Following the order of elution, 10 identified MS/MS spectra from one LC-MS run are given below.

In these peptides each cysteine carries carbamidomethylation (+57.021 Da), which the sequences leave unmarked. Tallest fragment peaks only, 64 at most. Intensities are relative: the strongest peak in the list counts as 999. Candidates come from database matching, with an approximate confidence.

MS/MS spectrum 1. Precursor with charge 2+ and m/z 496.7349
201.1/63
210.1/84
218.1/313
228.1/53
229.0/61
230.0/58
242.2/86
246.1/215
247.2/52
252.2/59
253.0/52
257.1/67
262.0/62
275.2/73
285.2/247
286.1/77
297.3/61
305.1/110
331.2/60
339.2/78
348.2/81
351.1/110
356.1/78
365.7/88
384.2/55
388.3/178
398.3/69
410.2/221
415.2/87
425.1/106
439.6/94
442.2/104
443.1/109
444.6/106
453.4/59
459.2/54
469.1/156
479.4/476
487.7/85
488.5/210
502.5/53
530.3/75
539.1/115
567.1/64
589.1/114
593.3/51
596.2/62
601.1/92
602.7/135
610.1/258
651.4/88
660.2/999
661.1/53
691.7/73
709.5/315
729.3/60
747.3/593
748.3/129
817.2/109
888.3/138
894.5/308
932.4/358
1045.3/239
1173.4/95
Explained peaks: {"y4+": 442.2, "y5+ +F": 589.1, "y6+ +A": 660.2, "y7+ +S": 747.3, "y8++ +M": 439.6, "b2+ +NM": 246.1, "b7++": 388.3, "y2-NH3+": 201.1, "y4-NH3+": 425.1, "y7-H2O+": 729.3, "b2-H2O+": 228.1, "b2-NH3+": 229.0, "y2+ or a2+": 218.1, "y3+ or a3+": 305.1, "prec-H2O++": 487.7, "y6+ M+1": 661.1, "y7+ M+1": 748.3}
Match: NMSAFHSAK - 99%

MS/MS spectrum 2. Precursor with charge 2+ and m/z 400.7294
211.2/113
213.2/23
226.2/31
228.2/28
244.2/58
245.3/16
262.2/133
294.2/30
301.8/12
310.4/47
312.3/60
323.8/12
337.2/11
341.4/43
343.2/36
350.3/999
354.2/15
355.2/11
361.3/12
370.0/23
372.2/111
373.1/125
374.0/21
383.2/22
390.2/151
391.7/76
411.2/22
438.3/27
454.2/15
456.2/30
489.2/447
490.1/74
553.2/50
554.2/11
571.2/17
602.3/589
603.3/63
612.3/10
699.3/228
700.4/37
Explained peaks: {"y2+ +DK": 262.2, "y3+ +Q": 390.2, "y4+ +V": 489.2, "y5+ +L": 602.3, "y6+ +P": 699.3, "y6++": 350.3, "b3+ +TPL": 312.3, "b4+ +V": 411.2, "y2-H2O+": 244.2, "y3-H2O+": 372.2, "y3-NH3+": 373.1, "b3-H2O+": 294.2, "prec-H2O++": 391.7, "y3-NH3+ M+1": 374.0, "y4+ M+1": 490.1, "y5+ M+1": 603.3, "y6+ M+1": 700.4}
Match: TPLVQDK - 99%

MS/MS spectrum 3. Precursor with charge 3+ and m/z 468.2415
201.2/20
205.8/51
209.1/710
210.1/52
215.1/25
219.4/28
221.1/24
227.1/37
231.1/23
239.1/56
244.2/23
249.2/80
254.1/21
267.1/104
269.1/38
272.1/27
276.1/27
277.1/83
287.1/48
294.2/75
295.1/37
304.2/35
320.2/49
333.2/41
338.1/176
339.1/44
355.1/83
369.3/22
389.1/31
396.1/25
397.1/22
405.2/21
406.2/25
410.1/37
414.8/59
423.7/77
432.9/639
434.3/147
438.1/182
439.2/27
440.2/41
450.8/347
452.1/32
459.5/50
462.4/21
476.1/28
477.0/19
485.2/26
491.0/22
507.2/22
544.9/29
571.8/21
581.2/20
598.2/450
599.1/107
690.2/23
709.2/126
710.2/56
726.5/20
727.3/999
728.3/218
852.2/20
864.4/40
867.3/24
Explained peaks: {"y2+ +FK": 294.2, "b2+ +SR": 244.2, "b4+ +GH": 438.1, "b8+": 867.3, "b8++": 434.3, "y2-NH3+": 277.1, "b5-H2O++": 267.1, "b4+ M+1": 439.2}
Match: SRGHINSDLEFK - 90%

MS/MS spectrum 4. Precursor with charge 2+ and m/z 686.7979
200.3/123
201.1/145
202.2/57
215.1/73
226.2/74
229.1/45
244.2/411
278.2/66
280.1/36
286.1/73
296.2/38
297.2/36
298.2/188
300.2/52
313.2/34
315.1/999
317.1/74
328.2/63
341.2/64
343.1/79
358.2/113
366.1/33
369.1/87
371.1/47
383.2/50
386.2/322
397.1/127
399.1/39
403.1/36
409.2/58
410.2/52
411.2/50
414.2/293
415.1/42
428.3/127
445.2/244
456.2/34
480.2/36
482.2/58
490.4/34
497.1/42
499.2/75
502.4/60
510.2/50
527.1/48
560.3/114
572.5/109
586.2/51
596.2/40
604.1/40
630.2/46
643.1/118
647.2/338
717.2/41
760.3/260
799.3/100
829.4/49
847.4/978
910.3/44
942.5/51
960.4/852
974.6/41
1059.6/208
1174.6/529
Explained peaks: {"y2+ +MK": 278.2, "y3+ +M": 409.2, "y4+ +Y": 572.5, "y5+ +A": 643.1, "y7+ +GV": 799.3, "y10++ +DEQ": 586.2, "b3+ +SND": 317.1, "y8-NH3+": 910.3, "b3-NH3+": 300.2, "b4-H2O+": 428.3}
Match: SNDEQGVAYMMK - 90%

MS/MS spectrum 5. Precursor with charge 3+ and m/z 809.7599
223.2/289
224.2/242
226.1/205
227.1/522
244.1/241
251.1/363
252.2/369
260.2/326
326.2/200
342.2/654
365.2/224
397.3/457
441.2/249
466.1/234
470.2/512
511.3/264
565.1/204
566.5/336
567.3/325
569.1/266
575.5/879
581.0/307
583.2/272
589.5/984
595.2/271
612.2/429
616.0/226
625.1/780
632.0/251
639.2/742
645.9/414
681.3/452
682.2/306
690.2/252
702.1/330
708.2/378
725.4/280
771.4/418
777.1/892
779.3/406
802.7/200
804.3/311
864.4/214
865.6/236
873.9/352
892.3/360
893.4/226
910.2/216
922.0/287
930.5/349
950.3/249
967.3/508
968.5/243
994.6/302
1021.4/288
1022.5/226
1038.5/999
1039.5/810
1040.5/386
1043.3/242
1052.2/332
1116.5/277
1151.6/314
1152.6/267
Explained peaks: {"y2+ +IK": 260.2, "y3+ +H": 397.3, "y4+ +N": 511.3, "y5+ +T": 612.2, "y6+ +I": 725.4, "y8+ +NQ": 967.3, "y9+ +A": 1038.5, "y10+ +I": 1151.6, "y12++ +NH": 702.1, "y15++ +EVD": 873.9, "y19++": 1116.5, "b3+ +VPE": 326.2, "b4+ +D": 441.2, "b5+ +K": 569.1, "b11++": 639.2, "y5-NH3+": 595.2, "y9-NH3+": 1021.4, "y15-H2O++": 864.4, "y9-NH3+ M+1": 1022.5, "y9+ M+1": 1039.5, "y10+ M+1": 1152.6}
Match: VPEDKIEVDNHIANQITNHIK - 99%

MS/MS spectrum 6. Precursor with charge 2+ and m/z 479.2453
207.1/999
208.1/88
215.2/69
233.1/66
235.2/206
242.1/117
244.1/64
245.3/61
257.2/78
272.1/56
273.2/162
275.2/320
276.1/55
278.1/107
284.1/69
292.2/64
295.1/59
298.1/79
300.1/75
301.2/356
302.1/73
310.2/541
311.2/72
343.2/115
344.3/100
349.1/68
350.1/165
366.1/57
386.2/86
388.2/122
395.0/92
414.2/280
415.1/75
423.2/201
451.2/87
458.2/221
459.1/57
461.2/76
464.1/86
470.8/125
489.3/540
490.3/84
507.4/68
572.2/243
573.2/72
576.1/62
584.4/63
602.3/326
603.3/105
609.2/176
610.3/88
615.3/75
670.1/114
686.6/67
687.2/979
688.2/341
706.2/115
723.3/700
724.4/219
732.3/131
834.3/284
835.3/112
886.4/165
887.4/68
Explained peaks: {"y2+ +YK": 310.2, "y3+ +I": 423.2, "y4+ +W": 609.2, "y5+ +N": 723.3, "y6+ +Y": 886.4, "b2+ +AY": 235.2, "b3+ +N": 349.1, "y2-H2O+": 292.2, "a2+": 207.1, "y4+ M+1": 610.3, "y5+ M+1": 724.4, "y6+ M+1": 887.4}
Match: AYNWIYK - 98%

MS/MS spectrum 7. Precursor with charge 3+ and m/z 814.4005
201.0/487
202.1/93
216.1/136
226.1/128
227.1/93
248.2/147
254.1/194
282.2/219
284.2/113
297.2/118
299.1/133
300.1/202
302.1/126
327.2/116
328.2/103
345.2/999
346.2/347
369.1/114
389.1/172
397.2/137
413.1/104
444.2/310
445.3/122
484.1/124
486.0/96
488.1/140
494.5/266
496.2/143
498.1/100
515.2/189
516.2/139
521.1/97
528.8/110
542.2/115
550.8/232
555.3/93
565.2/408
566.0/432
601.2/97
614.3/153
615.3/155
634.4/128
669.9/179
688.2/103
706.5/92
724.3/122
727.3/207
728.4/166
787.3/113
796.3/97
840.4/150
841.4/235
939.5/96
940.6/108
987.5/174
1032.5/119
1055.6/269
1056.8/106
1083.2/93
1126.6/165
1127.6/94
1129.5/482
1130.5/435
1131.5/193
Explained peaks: {"y4+": 521.1, "y5+ +I": 634.4, "y10+": 1032.5, "y11+ +P": 1129.5, "y11++": 565.2, "b3+ +ANN": 300.1, "b10+": 987.5, "b3-H2O+": 282.2, "b4-NH3+": 397.2, "b5-NH3+": 484.1, "y11+ M+1": 1130.5}
Match: ANNNSGNSNNLLVPGAAQAIDQMK - 90%

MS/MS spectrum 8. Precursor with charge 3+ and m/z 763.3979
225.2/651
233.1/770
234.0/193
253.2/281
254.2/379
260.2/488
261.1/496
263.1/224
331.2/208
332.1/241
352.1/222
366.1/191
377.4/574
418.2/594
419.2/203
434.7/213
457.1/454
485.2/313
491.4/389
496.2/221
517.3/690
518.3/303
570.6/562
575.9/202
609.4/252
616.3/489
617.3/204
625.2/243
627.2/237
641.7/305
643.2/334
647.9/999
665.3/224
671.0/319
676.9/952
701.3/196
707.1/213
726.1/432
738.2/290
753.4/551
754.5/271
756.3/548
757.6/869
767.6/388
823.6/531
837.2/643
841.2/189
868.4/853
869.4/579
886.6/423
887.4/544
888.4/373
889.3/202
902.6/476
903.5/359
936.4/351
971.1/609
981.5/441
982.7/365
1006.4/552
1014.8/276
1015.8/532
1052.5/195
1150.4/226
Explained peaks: {"y2+ +LK": 260.2, "y3+ +A": 331.2, "y4+ +S": 418.2, "y5+ +V": 517.3, "y6+ +V": 616.3, "y7+ +H": 753.4, "y7++": 377.4, "y8+ +D": 868.4, "y8++": 434.7, "y9+ +I": 981.5, "y9++": 491.4, "y10+ +A": 1052.5, "y11++ +S": 570.6, "y13++ +FD": 701.3, "y15++ +LM": 823.6, "y17++ +GT": 902.6, "y18++ +H": 971.1, "y18+++": 647.9, "b2+ +IF": 261.1, "b4+ +SH": 485.2, "b6+ +GT": 643.2, "b7+ +L": 756.3, "b8+ +M": 887.4, "b15++": 837.2, "b16++ +V": 886.6, "b17++ +V": 936.4, "b6-H2O+": 625.2, "a2+": 233.1, "y19+++ or b19+++": 676.9, "y19++ or b19++": 1014.8, "prec-H2O+++": 757.6, "y4+ M+1": 419.2, "y5+ M+1": 518.3, "y6+ M+1": 617.3, "y7+ M+1": 754.5, "y8+ M+1": 869.4, "b8+ M+1": 888.4}
Match: IFSHGTLMFDSAIDHVVSALK - 99%

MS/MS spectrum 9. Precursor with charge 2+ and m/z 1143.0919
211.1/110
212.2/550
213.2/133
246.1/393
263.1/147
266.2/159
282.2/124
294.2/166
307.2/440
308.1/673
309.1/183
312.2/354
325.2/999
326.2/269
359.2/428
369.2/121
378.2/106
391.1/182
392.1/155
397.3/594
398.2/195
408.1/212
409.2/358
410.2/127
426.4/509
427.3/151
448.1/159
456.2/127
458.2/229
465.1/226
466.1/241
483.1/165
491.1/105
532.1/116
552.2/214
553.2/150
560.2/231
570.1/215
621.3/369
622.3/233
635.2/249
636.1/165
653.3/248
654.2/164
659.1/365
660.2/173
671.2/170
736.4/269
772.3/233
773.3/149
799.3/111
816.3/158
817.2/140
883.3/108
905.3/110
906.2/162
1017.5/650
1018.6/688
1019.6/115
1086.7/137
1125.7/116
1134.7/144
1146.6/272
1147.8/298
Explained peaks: {"y2+ +VK": 246.1, "y3+ +I": 359.2, "y4+ +V": 458.2, "y5+ +Y": 621.3, "y6+ +D": 736.4, "y9+ +PAL": 1017.5, "y10+ +E": 1146.6, "b2+ +NP": 212.2, "b3+ +L": 325.2, "b4+ +T": 426.4, "b5+ +G": 483.1, "b6+ +S": 570.1, "b7+ +T": 671.2, "b9+ +YA": 905.3, "b3-H2O+": 307.2, "b3-NH3+": 308.1, "b4-H2O+": 408.1, "b4-NH3+": 409.2, "b5-H2O+": 465.1, "b5-NH3+": 466.1, "b6-H2O+": 552.2, "b7-H2O+": 653.3, "b8-H2O+": 816.3, "b4-NH3+ M+1": 410.2, "b4+ M+1": 427.3}
Match: NPLTGSTYASFEPALDYVIVK - 99%

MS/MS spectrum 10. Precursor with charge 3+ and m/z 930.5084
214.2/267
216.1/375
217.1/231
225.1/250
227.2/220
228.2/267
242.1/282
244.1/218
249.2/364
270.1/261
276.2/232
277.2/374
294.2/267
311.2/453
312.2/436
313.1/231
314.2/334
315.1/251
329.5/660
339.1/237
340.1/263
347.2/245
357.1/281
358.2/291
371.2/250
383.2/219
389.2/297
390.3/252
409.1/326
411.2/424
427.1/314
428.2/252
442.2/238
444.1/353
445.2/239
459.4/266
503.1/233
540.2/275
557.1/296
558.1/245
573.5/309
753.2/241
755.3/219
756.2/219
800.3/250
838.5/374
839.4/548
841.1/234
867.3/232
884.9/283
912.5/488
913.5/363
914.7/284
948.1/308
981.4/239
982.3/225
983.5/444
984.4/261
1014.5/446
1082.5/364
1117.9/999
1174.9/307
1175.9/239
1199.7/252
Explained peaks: {"y2+ +EK": 276.2, "y3+ +I": 389.2, "y5+ +AL": 573.5, "y16++": 838.5, "y22++": 1174.9, "b3+ +LSQ": 329.5, "b4+ +L": 442.2, "b7+ +DPT": 755.3, "y3-H2O+": 371.2, "b3-H2O+": 311.2}
Match: LSQLDPTIVFPGHGEPITSVQALIEK - 90%

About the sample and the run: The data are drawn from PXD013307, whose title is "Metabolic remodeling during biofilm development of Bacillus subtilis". Organism: Bacillus subtilis subsp. subtilis NCIB 3610 = ATCC 6051 = DSM 10. Experimental condition: strain: NCIB 3610; material: pellicle biofilm cells; time: 28 h. Digestion enzyme: trypsin. Fragmentation | HCD. Fragments were measured at unit resolution, so match them within 0.5 m/z.